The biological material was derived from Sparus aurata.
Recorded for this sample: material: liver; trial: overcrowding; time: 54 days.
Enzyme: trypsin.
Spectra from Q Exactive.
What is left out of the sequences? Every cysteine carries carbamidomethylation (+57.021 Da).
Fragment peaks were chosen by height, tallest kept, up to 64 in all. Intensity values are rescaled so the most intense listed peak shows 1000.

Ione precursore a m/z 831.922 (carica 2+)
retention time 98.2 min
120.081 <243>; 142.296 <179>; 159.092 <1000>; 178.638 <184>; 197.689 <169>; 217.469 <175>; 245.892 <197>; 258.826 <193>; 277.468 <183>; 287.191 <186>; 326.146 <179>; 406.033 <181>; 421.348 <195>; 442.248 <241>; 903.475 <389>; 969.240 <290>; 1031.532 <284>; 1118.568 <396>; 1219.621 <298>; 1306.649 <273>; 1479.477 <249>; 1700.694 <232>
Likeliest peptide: IGWSTSQAALDLGTDK (confidence 0.90)
Modifications: none; Calculated mass: 1661.8261 Da
Assignments:
W immonium: 159.092
y9: 903.475
y10: 1031.532
y11: 1118.568
y12: 1219.621
y13: 1306.649